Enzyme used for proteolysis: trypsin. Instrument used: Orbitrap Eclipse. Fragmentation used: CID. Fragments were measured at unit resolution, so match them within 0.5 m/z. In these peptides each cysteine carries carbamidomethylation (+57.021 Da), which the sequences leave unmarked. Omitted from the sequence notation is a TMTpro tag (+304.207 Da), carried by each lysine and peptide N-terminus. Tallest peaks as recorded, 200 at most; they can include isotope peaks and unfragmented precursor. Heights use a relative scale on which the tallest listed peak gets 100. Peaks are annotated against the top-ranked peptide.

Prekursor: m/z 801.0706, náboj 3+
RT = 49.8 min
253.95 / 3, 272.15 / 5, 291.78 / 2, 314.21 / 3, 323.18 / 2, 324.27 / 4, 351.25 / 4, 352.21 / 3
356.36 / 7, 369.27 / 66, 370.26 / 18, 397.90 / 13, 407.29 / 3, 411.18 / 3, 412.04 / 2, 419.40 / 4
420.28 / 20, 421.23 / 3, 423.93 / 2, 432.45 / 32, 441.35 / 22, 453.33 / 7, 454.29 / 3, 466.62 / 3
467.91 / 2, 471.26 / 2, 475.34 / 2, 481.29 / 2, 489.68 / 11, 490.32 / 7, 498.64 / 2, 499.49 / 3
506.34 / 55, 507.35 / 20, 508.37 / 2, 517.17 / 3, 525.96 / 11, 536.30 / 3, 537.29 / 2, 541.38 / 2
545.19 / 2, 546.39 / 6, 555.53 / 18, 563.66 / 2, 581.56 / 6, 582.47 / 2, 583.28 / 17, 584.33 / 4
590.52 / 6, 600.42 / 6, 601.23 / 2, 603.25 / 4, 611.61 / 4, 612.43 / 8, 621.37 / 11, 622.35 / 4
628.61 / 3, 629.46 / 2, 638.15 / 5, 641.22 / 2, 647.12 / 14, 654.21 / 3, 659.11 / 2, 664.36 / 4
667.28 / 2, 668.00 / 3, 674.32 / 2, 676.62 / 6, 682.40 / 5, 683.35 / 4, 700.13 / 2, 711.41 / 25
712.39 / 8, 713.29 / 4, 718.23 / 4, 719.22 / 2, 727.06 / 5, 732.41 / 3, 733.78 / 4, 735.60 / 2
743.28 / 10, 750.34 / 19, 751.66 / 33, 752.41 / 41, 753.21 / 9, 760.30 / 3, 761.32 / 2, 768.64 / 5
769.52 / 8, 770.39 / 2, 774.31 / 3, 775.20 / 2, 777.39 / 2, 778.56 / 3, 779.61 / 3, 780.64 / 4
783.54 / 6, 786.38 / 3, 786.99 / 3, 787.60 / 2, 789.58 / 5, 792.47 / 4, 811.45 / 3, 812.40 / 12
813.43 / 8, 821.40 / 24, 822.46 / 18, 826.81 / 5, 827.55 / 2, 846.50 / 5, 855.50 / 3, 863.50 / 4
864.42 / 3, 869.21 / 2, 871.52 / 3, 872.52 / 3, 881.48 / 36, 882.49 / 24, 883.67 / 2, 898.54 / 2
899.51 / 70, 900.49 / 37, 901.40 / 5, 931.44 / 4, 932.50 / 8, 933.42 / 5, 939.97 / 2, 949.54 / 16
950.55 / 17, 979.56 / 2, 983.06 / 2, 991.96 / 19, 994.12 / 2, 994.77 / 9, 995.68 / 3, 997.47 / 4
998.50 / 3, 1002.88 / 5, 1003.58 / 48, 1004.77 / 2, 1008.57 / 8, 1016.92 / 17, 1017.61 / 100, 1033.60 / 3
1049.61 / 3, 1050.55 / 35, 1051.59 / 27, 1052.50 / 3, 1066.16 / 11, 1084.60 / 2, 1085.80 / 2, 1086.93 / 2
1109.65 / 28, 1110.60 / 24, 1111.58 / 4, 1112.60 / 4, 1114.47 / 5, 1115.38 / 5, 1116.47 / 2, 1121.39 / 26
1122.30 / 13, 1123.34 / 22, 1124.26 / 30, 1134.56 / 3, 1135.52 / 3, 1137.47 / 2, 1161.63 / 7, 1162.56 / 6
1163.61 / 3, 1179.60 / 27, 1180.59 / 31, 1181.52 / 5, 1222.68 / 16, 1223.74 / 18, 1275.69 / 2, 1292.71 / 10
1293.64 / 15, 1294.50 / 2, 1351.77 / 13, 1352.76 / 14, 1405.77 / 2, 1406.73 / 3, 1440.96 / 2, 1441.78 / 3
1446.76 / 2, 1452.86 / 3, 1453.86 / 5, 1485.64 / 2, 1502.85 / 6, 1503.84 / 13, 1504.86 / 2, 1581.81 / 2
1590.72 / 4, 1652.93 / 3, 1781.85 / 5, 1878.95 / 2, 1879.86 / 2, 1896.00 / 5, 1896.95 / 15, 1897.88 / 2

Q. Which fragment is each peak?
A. 272.15 is y2 | 369.27 is y3 | 370.26 is y3 M+1 | 420.28 is b1 | 421.23 is b1 M+1 | 506.34 is y4 | 507.35 is y4 M+1 | 525.96 is y9^2 | 583.28 is b2 | 584.33 is b2 M+1 | 621.37 is y5 | 622.35 is y5 M+1 | 647.12 is y11^2 | 711.41 is b3 | 712.39 is b3 M+1 | 732.41 is y6-H2O | 750.34 is y6 | 751.66 is y13^2 | 812.40 is b4 | 813.43 is b4 M+1 | 821.40 is y7 | 881.48 is b5-H2O | 899.51 is b5 | 900.49 is b5 M+1 | 931.44 is y8-H2O | 932.50 is y8-NH3 | 933.42 is y8-NH3 M+1 | 949.54 is y8 | 979.56 is b6-NH3 | 991.96 is y17^2 | 1016.92 is b15^2 | 1050.55 is y9 | 1051.59 is y9 M+1 | 1109.65 is b7 | 1110.60 is b7 M+1 | 1179.60 is y10 | 1222.68 is b8 | 1292.71 is y11 | 1351.77 is b9 | 1405.77 is y12 | 1452.86 is b10 | 1502.85 is y13 | 1896.00 is b14

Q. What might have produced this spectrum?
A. DYQTSPLLETQAEDHPPR
Confidence in the match: 0.99

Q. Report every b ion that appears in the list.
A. b1, b2, b3, b4, b5, b7, b8, b9, b10, b14 and b15.

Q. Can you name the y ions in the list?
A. y2, y3, y4, y5, y6, y7, y8, y9, y10, y11, y12, y13 and y17.

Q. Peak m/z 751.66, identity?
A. The ion y13^2 gives the peak at m/z 751.66; it corresponds to the last 13 residues (PLLETQAEDHPPR), charge 2+.

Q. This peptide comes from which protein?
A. Scinderin (SCIN, Q9Y6U3), residues 598 to 615.